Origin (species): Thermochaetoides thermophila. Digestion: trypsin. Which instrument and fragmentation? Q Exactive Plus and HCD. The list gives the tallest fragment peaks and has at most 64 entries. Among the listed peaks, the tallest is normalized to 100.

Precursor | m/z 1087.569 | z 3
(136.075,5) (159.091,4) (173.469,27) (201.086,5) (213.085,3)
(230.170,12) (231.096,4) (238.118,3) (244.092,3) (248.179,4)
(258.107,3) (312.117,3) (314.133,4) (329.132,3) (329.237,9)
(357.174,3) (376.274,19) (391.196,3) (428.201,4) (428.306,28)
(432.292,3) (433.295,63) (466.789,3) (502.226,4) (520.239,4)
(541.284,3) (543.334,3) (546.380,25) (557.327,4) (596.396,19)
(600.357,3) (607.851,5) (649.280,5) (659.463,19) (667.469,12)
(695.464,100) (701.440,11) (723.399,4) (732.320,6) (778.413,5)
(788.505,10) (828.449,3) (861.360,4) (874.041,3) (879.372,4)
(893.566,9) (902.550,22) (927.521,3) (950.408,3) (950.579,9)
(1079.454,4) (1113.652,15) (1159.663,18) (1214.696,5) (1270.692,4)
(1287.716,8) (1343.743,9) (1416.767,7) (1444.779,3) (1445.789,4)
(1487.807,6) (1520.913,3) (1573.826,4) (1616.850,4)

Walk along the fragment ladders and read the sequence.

Precursor (3+) at m/z 1087.569: neutral mass 3259.685 Da.

The y series goes from the C-terminus, and its starting value is water plus a proton (19.018):
y1 376.274: +357.256 = K(+229.16)
y2 433.295: +57.021 = G
y3 546.380: +113.085 = L/I
y4 659.463: +113.083 = L/I
y5 788.505: +129.042 = E
y6 902.550: +114.045 = N
y8 1159.663: +257.113 = perhaps A + W, or E + Q (order unknown)
y9 1287.716: +128.053 = Q
y10 1416.767: +129.051 = E
y11 1487.807: +71.040 = A
y12 1616.850: +129.043 = E
From the end of the y ladder to the whole peptide (MH+): 1643.84 = an unassigned stretch

We read the b series from the N-terminus, starting from a proton (1.007):
b1 329.237: +328.230 = V with the terminal +229.16
b2 428.306: +99.069 = V
b4 596.396: +168.090 = perhaps A + P (order unknown)
b5 695.464: +99.068 = V
b7 893.566: +198.102 = perhaps P + T (order unknown)
b8 950.579: +57.013 = G
b9 1113.652: +163.073 = Y
b10 1214.696: +101.044 = T
b11 1343.743: +129.047 = E
b12 1444.779: +101.036 = T
b13 1573.826: +129.047 = E

Given the precursor mass, the b ion at 1573.826 and the y ion at 1616.850 break bonds that are 71.02 apart: A

These singly charged ions give only part of the sequence: (+229.16)-VV[gap 168.090]V[gap 198.102]GYTETEAEAEQ[gap 257.113]NELLGK(+229.16). Mass does not tell L from I, so L stands for either.

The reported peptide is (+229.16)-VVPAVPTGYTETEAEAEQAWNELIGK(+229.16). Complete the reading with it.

168.090 = PA (calculated 168.090)
198.102 = PT (calculated 198.100)
257.113 = AW (calculated 257.116)
The whole peptide comes to 3259.702 Da, against 3259.685 measured.

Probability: 99%
Explained peaks: 136.075 is imm(Y), 159.091 is imm(W), 201.086 is internal EA, 213.085 is internal TE-H2O, 230.170 is intact tag, 231.096 is internal TE, 244.092 is internal NE, 258.107 is internal EQ, 329.237 is b1, 357.174 is internal NEL, 376.274 is y1, 428.306 is b2, 433.295 is y2, 520.239 is internal PTGYT, 546.380 is y3, 596.396 is b4, 649.280 is internal PTGYTE, 659.463 is y4, 667.469 is a5, 695.464 is b5, 788.505 is y5, 893.566 is b7, 902.550 is y6, 950.579 is b8, 1113.652 is b9, 1159.663 is y8, 1214.696 is b10, 1270.692 is y9-NH3, 1287.716 is y9, 1343.743 is b11, 1416.767 is y10, 1444.779 is b12, 1445.789 is b12 isotope, 1487.807 is y11, 1573.826 is b13, 1616.850 is y12